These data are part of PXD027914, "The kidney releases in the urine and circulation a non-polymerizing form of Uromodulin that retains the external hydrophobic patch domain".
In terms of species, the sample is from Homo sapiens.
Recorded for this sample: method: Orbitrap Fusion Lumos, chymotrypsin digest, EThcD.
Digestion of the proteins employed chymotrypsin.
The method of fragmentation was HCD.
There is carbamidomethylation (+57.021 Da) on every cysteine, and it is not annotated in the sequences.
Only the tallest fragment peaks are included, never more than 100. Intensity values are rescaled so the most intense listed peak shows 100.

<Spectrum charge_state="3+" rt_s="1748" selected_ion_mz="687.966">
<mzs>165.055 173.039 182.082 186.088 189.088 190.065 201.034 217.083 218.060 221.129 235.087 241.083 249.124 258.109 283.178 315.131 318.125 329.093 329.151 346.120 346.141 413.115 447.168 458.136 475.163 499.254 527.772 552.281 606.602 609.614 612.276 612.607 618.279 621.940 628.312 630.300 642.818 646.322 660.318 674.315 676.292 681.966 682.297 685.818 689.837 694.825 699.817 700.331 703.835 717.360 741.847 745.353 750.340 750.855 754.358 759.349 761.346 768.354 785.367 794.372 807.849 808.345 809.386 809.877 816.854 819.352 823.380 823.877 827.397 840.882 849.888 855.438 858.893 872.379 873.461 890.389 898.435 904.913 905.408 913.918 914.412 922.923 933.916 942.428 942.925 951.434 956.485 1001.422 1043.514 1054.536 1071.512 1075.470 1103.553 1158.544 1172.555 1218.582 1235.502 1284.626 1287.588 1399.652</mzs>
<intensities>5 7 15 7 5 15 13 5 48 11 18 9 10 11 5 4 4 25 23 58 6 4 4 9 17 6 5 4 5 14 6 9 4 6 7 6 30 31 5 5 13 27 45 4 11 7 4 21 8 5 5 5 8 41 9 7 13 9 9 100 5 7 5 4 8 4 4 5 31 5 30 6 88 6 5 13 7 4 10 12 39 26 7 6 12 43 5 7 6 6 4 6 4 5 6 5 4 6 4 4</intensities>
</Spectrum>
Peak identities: 182.08 = y1 +Y, 329.15 = y2 +F, 827.40 = y7, 898.44 = y8 +A, 1054.54 = y9 +R, 527.77 = y9^2+, 1284.63 = y11 +TE, 642.82 = y11^2+, 1399.65 = y12 +D, 700.33 = y12^2+, 750.86 = y13^2+ +T, 794.37 = y14^2+ +S, 858.89 = y15^2+ +E, 922.92 = y16^2+ +Q, 951.43 = y17^2+ +G, 218.06 = b2 +CG, 346.12 = b3 +Q, 475.16 = b4 +E, 1235.50 = b11, 816.85 = b15^2+, 809.39 = y7-H2O, 741.85 = y13-H2O^2+, 785.37 = y14-H2O^2+, 849.89 = y15-H2O^2+, 913.92 = y16-H2O^2+, 914.41 = y16-NH3^2+, 942.43 = y17-H2O^2+, 942.93 = y17-NH3^2+, 329.09 = b3-NH3, 458.14 = b4-NH3, 750.34 = b14-H2O^2+, 807.85 = b15-H2O^2+, 808.35 = b15-NH3^2+, 190.07 = a2, 318.13 = a3, 447.17 = a4, 681.97 = prec-H2O^3+, 682.30 = prec-NH3^3+, 186.09 = int. GQ, 189.09 = int. ST, 217.08 = int. ES, 221.13 = int. TF-CO, 249.12 = int. TF, 258.11 = int. QE, 283.18 = int. PGK, 315.13 = int. GQE, 499.25 = int. PGKDT, 646.32 = int. PGKDTF
Best candidate: CGQESTDTERAPGKDTFY (confident)
Modifications: only the fixed ones | Molecular formula: C85H128N24O34S | Protein: Mannan-binding lectin serine protease 2 (MASP2, O00187) | Measured neutral mass: 2060.876 Da | Stretches of unproven order: T8-E9, P12-D15